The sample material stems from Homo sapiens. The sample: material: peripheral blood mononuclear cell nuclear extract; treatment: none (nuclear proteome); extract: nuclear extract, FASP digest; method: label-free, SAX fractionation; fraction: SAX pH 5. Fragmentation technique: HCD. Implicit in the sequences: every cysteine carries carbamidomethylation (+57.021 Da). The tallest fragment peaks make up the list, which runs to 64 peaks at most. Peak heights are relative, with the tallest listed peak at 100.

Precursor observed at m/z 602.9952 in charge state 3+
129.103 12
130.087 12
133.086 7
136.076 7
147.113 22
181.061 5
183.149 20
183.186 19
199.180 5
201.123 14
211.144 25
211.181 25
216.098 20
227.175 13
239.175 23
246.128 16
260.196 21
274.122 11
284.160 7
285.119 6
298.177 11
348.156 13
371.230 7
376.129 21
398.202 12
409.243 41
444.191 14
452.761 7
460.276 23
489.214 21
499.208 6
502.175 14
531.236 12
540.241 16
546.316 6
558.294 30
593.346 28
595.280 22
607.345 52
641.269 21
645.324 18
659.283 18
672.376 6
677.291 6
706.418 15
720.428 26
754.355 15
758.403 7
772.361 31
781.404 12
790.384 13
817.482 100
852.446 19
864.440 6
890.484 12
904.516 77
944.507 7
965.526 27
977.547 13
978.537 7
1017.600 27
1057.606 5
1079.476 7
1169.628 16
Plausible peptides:
#1 SQCLSTIISPLFAELK: high, 99%
Molecular formula: C81H135N19O25S; Theoretical neutral mass: 1805.9597 Da; Mass error: +2.2 ppm; Share of listed intensity explained: 62%; Protein match: Serine/threonine-protein kinase 24 (STK24, Q9Y6E0); Residues: 373-388; Protein's organism: Homo sapiens; Order not shown by the fragments: S1-Q2, S5-T6, A13-E14
Fragment matches:
ion	m/z
y1-18	129.103
y1-17	130.087
y1	147.113
int PL-28	183.149
int II-28	199.180
int LS	201.123
int PL	211.144
b2	216.098
int II	227.175
int CL-28	246.128
y2	260.196
int CL	274.122
int ISP	298.177
int FAE	348.156
y3-18	371.230
b3	376.129
y7(2+)	409.243
y8(2+)	452.761
y4	460.276
b4	489.214
int PLFAE	558.294
y5	607.345
b6-18	659.283
b6	677.291
y6	720.428
b7-18	772.361
b7	790.384
y7	817.482
y8	904.516
y9	1017.600